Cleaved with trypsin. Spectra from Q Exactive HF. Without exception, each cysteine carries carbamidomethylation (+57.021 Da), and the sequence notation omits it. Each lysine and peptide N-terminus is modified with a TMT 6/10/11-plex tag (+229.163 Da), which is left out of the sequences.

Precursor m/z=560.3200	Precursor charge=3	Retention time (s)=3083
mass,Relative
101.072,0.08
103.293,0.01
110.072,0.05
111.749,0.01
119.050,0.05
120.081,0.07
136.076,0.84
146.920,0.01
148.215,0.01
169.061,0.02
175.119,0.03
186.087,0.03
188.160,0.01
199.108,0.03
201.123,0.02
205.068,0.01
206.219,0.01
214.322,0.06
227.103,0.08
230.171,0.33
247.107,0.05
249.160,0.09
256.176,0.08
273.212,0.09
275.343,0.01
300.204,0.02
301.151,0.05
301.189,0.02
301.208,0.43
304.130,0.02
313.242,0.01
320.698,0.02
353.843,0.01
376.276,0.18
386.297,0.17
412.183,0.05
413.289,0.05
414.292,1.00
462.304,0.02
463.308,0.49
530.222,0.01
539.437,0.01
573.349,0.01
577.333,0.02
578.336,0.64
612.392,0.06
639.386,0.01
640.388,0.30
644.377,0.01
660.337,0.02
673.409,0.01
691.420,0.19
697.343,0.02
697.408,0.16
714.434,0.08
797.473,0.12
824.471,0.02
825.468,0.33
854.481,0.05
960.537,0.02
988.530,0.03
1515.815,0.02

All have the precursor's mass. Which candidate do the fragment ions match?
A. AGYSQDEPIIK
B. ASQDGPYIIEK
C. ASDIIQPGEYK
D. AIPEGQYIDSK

Choose D, AIPEGQYIDSK. Matched b and y ion counts: 2 for A, 2 for B, 2 for C and 11 for D.

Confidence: confident, 99%
Annotation:
  376.28 y1
  463.31 y2
  578.34 y3
  691.42 y4
  854.48 y5
  301.21 b1
  414.29 b2
  640.39 b4
  697.41 b5
  825.47 b6
  988.53 b7
  673.41 y4-H2O
  273.21 a1
  386.30 a2
  612.39 a4
  797.47 a6
  960.54 a7
  186.09 GQ internal
  199.11 PE-CO internal
  227.10 PE internal
  412.18 PEGQ internal
  101.07 imm. Q
  136.08 imm. Y
  230.17 tag ion